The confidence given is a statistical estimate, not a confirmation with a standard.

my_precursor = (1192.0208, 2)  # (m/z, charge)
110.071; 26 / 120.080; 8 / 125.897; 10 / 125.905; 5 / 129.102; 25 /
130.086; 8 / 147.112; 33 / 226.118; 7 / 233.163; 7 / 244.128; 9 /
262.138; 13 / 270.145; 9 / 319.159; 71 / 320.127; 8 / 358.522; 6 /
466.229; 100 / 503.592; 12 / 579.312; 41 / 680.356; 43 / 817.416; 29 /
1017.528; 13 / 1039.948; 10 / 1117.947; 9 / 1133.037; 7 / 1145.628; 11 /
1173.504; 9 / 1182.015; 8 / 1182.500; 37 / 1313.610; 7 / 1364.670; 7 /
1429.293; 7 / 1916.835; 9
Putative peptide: TCVADESAENCDKSLHTLFGDK
Assignment confidence: very likely, 90%
Modifications: none
Formula: C98H155N27O38S2
Monoisotopic mass: 2382.0468 Da
Matched intensity: 71%
Bond coverage: 9 of 21
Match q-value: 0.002
Species: Homo sapiens
Measured neutral mass: 2382.027 Da
Stretches of unproven order: T1-D12, S14-L15
Fragment ions:
110.071; 26 (imm H) / 120.080; 8 (imm F) / 125.897; 10 (?) / 125.905; 5 (?) / 129.102; 25 (y1-H2O+) /
130.086; 8 (y1-NH3+) / 147.112; 33 (y1+) / 226.118; 7 (?) / 233.163; 7 (?) / 244.128; 9 (y2-H2O+) /
262.138; 13 (y2+) / 270.145; 9 (?) / 319.159; 71 (y3+) / 320.127; 8 (?) / 358.522; 6 (?) /
466.229; 100 (y4+) / 503.592; 12 (?) / 579.312; 41 (y5+) / 680.356; 43 (y6+) / 817.416; 29 (y7+) /
1017.528; 13 (y9+) / 1039.948; 10 (?) / 1117.947; 9 (?) / 1133.037; 7 (?) / 1145.628; 11 (y10+) /
1173.504; 9 (?) / 1182.015; 8 (?) / 1182.500; 37 (?) / 1313.610; 7 (?) / 1364.670; 7 (?) /
1429.293; 7 (?) / 1916.835; 9 (?)

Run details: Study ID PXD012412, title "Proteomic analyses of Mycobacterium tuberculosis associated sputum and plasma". Species in the dataset: Mycobacterium tuberculosis and Homo sapiens. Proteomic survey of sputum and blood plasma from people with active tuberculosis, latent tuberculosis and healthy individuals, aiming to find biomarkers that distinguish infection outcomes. Sample details: extract: FASP tryptic digest. Digestion of the proteins employed trypsin. The spectra come from Q Exactive, and fragmentation was by HCD.